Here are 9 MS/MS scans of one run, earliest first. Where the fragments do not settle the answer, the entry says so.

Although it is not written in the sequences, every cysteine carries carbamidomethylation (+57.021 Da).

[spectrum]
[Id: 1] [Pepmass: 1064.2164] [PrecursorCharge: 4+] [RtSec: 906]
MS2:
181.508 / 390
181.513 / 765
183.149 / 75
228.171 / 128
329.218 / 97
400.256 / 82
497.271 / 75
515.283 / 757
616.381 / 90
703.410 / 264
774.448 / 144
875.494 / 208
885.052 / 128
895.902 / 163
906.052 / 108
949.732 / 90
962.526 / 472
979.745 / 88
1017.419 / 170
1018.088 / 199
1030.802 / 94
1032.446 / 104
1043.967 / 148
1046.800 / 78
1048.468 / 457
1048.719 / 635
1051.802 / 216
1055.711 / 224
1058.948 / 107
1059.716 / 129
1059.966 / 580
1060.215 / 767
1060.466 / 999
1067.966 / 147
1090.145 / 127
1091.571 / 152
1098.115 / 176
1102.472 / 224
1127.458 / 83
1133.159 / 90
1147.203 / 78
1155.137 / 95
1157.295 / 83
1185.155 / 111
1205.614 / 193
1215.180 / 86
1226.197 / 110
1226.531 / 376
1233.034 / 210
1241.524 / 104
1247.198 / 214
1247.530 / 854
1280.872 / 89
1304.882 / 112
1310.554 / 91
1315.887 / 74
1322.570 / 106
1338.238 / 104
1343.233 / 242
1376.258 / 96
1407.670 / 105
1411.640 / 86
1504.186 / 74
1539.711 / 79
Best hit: KVTADPMDEDMPSPPARHEPM(+15.99)DHDMSDNESTASTVAVAR
Match confidence: uncertain, 40%
Next best: KVTADPMDEDM(+15.99)PSPPARHEPMDHDMSDNESTASTVAVAR (uncertain, 40%)
Same sequence; the site is what is uncertain.
Fragment assignments (first sequence):
| m/z | ion |
|---|---|
| 616.381 | y6 |
| 703.410 | y7 |
| 774.448 | y8 |
| 875.494 | y9 |
| 962.526 | y10 |
| 1091.571 | y11 |
| 1205.614 | y12 |
| 1407.670 | y14 |
| 895.902 | y17^2 |
| 228.171 | b2 |
| 329.218 | b3 |
| 400.256 | b4 |
| 515.283 | b5 |
| 1102.472 | b10 |
| 906.052 | b24^3 |
| 949.732 | b25^3 |
| 1098.115 | b29^3 |
| 497.271 | b5-H2O |
| 1043.967 | b19-H2O^2 |
| 1059.716 | p-H2O^4 |
| 1059.966 | p-NH3^4 |
| 1060.215 | p-NH3^4 13C |
| 1060.466 | p-NH3^4 13C2 |

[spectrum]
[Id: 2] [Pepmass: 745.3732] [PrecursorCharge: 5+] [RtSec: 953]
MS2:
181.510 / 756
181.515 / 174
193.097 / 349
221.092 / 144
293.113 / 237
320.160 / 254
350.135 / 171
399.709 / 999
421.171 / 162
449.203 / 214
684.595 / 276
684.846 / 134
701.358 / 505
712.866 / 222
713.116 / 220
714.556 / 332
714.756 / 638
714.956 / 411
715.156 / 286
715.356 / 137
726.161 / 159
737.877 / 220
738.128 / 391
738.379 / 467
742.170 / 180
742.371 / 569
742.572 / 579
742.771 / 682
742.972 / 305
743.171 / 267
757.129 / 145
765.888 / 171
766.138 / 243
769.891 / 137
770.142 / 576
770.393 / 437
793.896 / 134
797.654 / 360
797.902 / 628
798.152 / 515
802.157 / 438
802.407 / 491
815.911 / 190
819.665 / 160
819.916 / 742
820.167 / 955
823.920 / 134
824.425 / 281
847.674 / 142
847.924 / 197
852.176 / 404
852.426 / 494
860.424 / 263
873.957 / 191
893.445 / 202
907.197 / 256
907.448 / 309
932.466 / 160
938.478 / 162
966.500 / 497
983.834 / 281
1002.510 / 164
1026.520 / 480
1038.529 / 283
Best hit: VGYEAQQTLRGPM(+15.99)TTAQEVGWHTAKPAPPETAQR
Match confidence: uncertain, 60%
Fragment assignments:
| m/z | ion |
|---|---|
| 701.358 | y6 |
| 399.709 | y7^2 |
| 966.500 | y9 |
| 823.920 | y15^2 |
| 320.160 | b3 |
| 449.203 | b4 |
| 852.426 | y8-NH3 |

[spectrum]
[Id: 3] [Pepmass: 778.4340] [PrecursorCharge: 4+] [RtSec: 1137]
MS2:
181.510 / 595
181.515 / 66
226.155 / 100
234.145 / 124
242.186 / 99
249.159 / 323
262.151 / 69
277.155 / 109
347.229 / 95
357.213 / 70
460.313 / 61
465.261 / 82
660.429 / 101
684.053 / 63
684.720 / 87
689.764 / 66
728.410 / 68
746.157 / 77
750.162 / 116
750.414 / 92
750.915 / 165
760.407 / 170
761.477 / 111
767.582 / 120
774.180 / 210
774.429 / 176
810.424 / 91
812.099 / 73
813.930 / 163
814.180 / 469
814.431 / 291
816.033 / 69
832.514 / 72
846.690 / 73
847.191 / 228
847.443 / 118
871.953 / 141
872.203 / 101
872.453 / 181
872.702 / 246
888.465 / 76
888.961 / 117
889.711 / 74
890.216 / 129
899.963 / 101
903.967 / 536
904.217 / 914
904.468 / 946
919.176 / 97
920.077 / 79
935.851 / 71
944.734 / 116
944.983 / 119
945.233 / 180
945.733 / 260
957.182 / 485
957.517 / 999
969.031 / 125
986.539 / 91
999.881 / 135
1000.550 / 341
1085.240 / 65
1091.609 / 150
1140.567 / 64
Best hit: IKDVM(+15.99)TPKPITVRPETNLNDATSILISK
Match confidence: probable, 90%
Mods: oxidation on M5 | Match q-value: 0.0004 | Organism: Chlamydomonas reinhardtii | Order taken from the database: V4-K8, P9-I10, T11-N17, N19-D20, S23-I24, S27-K28
Fragment assignments:
| m/z | ion |
|---|---|
| 234.145 | y2 |
| 347.229 | y3 |
| 460.313 | y4 |
| 660.429 | y6 |
| 761.477 | y7 |
| 832.514 | y8 |
| 986.539 | y18^2 |
| 1091.609 | y20^2 |
| 957.182 | y26^3 |
| 999.881 | y27^3 |
| 750.162 | y27^4 |
| 242.186 | b2 |
| 357.213 | b3 |
| 465.261 | b8^2 |
| 969.031 | b17^2 |
| 684.053 | b18^3 |
| 760.407 | b20^3 |
| 774.180 | p-NH3^4 |
| 750.414 | y27^4 13C |
| 774.429 | p-NH3^4 13C |
| 957.517 | y26^3 13C |

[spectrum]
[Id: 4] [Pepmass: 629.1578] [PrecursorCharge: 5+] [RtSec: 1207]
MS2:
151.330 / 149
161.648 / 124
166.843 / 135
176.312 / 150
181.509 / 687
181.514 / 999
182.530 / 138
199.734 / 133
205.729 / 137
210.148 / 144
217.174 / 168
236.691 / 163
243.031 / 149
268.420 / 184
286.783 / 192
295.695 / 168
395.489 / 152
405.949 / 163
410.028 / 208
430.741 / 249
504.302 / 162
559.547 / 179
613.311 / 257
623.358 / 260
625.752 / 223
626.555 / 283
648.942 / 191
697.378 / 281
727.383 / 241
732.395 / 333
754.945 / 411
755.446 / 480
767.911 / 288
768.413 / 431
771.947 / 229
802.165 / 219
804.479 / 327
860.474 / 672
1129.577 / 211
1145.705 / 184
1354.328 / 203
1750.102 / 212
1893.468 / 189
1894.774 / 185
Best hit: KLGAQIAALKDTVGAAVAAM(+15.99)SAVKPPPHVSAR
Match confidence: uncertain, 60%
Fragment assignments:
| m/z | ion |
|---|---|
| 860.474 | y8 |
| 430.741 | y8^2 |
| 623.358 | y12^2 |
| 732.395 | y14^2 |
| 767.911 | y15^2 |
| 754.945 | b16^2 |
| 804.479 | b17^2 |
| 625.752 | p-NH3^5 |
| 755.446 | b16^2 13C |
| 768.413 | y15^2 13C |

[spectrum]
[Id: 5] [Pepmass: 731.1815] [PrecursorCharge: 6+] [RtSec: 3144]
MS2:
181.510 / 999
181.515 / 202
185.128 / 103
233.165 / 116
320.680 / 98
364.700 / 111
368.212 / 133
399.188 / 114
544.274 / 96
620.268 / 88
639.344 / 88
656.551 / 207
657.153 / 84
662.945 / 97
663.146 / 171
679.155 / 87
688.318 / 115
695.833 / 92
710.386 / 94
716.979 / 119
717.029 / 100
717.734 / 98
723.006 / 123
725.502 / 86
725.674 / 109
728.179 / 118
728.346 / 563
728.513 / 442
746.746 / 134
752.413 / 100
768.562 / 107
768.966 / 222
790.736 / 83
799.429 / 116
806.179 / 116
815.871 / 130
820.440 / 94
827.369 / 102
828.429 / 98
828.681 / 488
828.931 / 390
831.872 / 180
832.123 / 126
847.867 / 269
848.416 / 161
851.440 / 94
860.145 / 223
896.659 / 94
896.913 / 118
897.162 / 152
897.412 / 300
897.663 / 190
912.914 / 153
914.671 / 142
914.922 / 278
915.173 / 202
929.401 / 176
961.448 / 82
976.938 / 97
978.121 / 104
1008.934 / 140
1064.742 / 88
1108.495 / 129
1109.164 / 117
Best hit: QSVTQLAAFIEDFHLHSIEISSAYGM(+15.99)SDWHDDLKTAM(+15.99)R
Match confidence: uncertain, 60%
Fragment assignments:
| m/z | ion |
|---|---|
| 368.212 | y6^2 |
| 847.867 | y14^2 |
| 929.401 | y15^2 |
| 1108.495 | y19^2 |
| 978.121 | y25^3 |
| 544.274 | b5 |
| 799.429 | b8 |
| 815.871 | y14-CH4SO^2 |
| 399.188 | b4-NH3 |
| 639.344 | b6-H2O |
| 710.386 | b7-H2O |
| 728.179 | p-H2O^6 |
| 728.346 | p-NH3^6 |
| 728.513 | p-NH3^6 13C |

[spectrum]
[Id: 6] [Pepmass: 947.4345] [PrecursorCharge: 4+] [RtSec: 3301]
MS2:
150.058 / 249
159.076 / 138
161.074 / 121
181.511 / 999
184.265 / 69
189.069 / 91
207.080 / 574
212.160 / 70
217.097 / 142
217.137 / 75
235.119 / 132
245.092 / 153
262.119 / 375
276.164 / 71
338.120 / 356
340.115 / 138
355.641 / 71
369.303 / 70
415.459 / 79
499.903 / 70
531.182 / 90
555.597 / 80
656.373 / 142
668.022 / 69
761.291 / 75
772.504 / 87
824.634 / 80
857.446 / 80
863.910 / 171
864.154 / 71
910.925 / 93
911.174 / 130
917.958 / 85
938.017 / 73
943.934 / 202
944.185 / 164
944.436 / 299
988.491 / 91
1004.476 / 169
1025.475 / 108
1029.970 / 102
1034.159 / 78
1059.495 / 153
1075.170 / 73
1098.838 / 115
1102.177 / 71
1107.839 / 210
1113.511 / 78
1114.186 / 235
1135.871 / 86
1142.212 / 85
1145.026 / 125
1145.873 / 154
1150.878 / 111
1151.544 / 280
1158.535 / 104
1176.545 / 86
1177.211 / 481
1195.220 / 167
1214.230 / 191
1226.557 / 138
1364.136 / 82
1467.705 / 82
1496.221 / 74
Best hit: FNGNDMVPHFTTFSAVPHPDVKPMAYANSYLMGM
Match confidence: uncertain, 60%
Fragment assignments:
| m/z | ion |
|---|---|
| 150.058 | y1 |
| 207.080 | y2 |
| 338.120 | y3 |
| 262.119 | b2 |
| 189.069 | y2-H2O |
| 1496.221 | y27-H2O^2 |
| 245.092 | b2-NH3 |
| 531.182 | b5-NH3 |
| 761.291 | b7-NH3 |

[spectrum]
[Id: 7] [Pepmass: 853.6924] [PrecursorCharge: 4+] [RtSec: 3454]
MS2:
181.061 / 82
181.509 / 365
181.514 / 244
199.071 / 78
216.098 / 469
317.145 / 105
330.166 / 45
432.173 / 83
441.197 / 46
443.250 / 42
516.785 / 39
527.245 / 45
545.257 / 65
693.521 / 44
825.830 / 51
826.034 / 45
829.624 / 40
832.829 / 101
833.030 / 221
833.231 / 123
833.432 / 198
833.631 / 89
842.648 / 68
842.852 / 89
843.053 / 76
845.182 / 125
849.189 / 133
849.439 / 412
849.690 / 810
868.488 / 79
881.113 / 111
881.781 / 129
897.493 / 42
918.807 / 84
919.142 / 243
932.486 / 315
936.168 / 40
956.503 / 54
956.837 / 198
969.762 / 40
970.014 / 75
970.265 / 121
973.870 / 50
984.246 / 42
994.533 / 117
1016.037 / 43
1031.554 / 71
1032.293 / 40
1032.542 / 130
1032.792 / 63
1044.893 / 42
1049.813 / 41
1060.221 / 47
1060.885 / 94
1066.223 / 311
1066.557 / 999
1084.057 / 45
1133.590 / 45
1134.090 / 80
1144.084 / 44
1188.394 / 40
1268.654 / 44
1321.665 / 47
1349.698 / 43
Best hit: SQTDLLIDQLHEAFAQLAEEKVPGINKM(+15.99)EK
Match confidence: probable, 90%
Mods: oxidation on M28 | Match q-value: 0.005 | Order taken from the database: S1-Q2, D8-K21, P23-K30
Fragment assignments:
| m/z | ion |
|---|---|
| 932.486 | y8 |
| 1031.554 | y9 |
| 881.113 | y23^3 |
| 918.807 | y24^3 |
| 956.503 | y25^3 |
| 1032.542 | y27^3 |
| 1066.223 | y28^3 |
| 216.098 | b2 |
| 317.145 | b3 |
| 432.173 | b4 |
| 545.257 | b5 |
| 868.488 | y8-CH4SO |
| 199.071 | b2-NH3 |
| 527.245 | b5-H2O |
| 849.189 | p-H2O^4 |
| 849.439 | p-NH3^4 |
| 330.166 | internal TDL |
| 443.250 | internal TDLL |
| 849.690 | p-NH3^4 13C |
| 919.142 | y24^3 13C |
| 1066.557 | y28^3 13C |

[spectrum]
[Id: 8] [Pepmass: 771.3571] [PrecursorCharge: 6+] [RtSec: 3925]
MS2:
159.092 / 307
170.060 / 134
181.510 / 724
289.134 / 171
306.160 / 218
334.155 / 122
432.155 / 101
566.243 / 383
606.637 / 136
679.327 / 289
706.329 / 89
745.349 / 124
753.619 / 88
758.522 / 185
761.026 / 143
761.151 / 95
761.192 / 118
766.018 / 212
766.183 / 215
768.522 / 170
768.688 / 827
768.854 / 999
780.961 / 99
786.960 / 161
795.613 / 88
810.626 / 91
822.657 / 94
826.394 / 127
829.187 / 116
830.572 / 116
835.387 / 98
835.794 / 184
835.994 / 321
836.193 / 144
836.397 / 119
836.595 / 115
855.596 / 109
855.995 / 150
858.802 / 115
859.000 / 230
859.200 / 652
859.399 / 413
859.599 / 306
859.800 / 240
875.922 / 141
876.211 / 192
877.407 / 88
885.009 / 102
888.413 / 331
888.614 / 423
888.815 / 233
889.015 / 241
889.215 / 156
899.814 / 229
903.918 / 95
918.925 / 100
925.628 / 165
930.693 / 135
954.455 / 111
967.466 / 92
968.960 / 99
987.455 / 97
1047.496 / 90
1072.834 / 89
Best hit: WFDPNHSDQMVQEFREEVMTLADLRHPNVM(+15.99)QFLGACMK
Match confidence: uncertain, 40%
Next best: WFDPNHSDQM(+15.99)VQEFREEVMTLADLRHPNVMQFLGACMK (outside chance, 10%); WFDPNHSDQMVQEFREEVM(+15.99)TLADLRHPNVMQFLGACMK (outside chance, 10%)
Same sequence; the site is what is uncertain.
Fragment assignments (first sequence):
| m/z | ion |
|---|---|
| 566.243 | y5 |
| 679.327 | y6 |
| 826.394 | y7 |
| 954.455 | y8 |
| 706.329 | y12^2 |
| 606.637 | y15^3 |
| 334.155 | b2 |
| 306.160 | a2 |
| 768.522 | p-NH3^6 |
| 159.092 | Imm-W |
| 768.688 | p-NH3^6 13C |
| 768.854 | p-NH3^6 13C2 |

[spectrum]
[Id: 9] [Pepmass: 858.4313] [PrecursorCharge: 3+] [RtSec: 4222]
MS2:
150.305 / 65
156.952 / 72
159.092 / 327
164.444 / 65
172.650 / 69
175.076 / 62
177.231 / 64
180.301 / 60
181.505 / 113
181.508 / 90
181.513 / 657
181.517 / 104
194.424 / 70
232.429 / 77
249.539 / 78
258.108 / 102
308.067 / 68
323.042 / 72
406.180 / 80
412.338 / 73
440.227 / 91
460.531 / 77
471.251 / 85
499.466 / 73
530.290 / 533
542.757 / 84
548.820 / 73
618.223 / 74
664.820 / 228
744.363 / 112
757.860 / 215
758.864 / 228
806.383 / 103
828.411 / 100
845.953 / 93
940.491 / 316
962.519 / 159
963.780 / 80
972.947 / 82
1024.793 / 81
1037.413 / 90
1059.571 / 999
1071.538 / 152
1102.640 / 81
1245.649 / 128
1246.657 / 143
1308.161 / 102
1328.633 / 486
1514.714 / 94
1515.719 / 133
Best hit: RMPEIEALMQEWPPEVETFLK
Match confidence: probable, 90%
Mods: none | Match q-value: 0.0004 | Organism: Chlamydomonas reinhardtii | Order taken from the database: R1-L8, Q10-E11, P14-K21
Fragment assignments:
| m/z | ion |
|---|---|
| 962.519 | y8 |
| 1059.571 | y9 |
| 530.290 | y9^2 |
| 1245.649 | y10 |
| 940.491 | b8 |
| 1071.538 | b9 |
| 1328.633 | b11 |
| 664.820 | b11^2 |
| 1514.714 | b12 |
| 757.860 | b12^2 |
| 806.383 | b13^2 |
| 258.108 | internal QE |
| 159.092 | Imm-W |
| 1246.657 | y10 13C |
| 1515.719 | b12 13C |

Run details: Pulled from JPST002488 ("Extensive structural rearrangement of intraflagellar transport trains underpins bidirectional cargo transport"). Sample: Chlamydomonas reinhardtii. The study determines the structure of retrograde intraflagellar transport trains in Chlamydomonas cilia using cryo-electron tomography and in situ cross-linking mass spectrometry. Cilia from a temperature-sensitive dynein-2 mutant, shifted to the restrictive temperature to enrich retrograde trains, were cross-linked with DSSO during deciliation. Size-exclusion fractions of the digest were analysed by LC-MS in two independent preparations. Deciliated cilia cross-linked in situ with 1 mM DSSO, acetone precipitated, reduced, alkylated, digested with trypsin/LysC, C18 desalted, fractionated by Superdex 30 size exclusion chromatography; Orbitrap Eclipse LC-MS with FAIMS at several compensation voltages. Conditions of this sample: strain: CC-4422 (dhc1b-3, mt+); genotype: dhc1b-3 temperature-sensitive dynein-2 heavy chain mutant; material: cilia; treatment: 34 °C for 10 hours, in situ DSSO cross-linking; medium: Tris-acetate-phosphate (TAP); extract: DSSO cross-linked peptides, size exclusion chromatography fraction; fraction: SEC A4. The sample was digested using trypsin. Instrument: Orbitrap Eclipse.